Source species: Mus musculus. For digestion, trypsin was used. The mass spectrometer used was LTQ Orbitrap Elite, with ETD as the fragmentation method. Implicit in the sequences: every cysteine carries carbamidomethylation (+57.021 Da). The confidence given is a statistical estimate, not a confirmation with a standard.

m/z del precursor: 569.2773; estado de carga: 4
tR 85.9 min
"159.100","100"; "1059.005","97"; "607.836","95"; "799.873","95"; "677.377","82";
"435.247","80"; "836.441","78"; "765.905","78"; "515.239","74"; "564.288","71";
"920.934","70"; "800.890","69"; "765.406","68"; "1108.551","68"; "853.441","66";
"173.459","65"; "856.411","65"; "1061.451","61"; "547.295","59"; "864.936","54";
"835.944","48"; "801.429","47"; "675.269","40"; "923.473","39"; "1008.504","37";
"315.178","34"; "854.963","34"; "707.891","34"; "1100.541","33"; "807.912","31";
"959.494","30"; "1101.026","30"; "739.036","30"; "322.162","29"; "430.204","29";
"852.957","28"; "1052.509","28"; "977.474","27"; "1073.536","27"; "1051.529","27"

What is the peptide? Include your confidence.
NM[Oxidation]VHCADLSNPTKPLELYR
Confidence in the match: probable, 90%

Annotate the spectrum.
159.100 = z1; 322.162 = z2; 435.247 = z3; 564.288 = z4; 677.377 = z5; 607.836 = z10^2; 707.891 = z12^2; 765.406 = z13^2; 515.239 = c4; 675.269 = c5; 1061.451 = c9; 799.873 = c14^2; 856.411 = c15^2; 920.934 = c16^2; 977.474 = c17^2; 1059.005 = c18^2; 765.905 = z13^2 13C

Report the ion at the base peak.
m/z 159.100 corresponds to z1, i.e. the last residue (R), charge 1+.

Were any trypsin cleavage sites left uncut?
No.

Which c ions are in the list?
c4, c5, c9, c14, c15, c16, c17 and c18.

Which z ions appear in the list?
z1, z2, z3, z4, z5, z10, z12 and z13.